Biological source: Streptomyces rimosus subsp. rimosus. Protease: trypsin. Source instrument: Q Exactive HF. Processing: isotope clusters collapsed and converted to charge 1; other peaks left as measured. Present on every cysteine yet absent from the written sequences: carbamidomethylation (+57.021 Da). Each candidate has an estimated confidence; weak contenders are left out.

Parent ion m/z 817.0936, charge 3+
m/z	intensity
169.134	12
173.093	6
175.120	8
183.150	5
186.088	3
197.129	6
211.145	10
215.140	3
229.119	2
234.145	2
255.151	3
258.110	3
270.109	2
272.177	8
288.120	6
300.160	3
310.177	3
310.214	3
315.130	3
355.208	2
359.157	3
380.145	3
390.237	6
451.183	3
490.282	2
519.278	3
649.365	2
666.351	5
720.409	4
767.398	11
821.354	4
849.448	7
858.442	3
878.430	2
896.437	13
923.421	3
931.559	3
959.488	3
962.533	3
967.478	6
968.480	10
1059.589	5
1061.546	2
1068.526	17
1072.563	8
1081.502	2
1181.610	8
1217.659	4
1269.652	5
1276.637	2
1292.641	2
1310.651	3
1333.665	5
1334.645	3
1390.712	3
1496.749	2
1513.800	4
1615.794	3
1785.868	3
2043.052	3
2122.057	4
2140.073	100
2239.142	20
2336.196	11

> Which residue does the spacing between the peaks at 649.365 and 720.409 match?
Taking the difference yields 71.044, in agreement with alanine (A), residue mass 71.037.

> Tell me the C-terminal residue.
Arginine, symbol R.

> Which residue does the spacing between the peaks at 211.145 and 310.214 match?
The residue mass of valine (V) is 99.068, which matches the gap of 99.069.

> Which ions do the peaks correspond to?
y1 = 175.120 | y5 = 649.365 | y6 = 720.409 | y7 = 849.448 | y8 = 962.533 | y9 = 1059.589 | y11 = 1217.659 | y17 = 1785.868 | y20 = 2140.073 | y21 = 2239.142 | y22 = 2336.196 | b2 = 211.145 | b3 = 310.214 | b13 = 1333.665 | b14 = 1390.712 | y20-18 = 2122.057 | y20-18^2 = 1061.546 | a2 = 183.150 | int. PV-28 = 169.134 | int. PV = 197.129 | int. PTR = 355.208

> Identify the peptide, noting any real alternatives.
IPVPTRPPSGDDTGPLEAVLFDR [99%]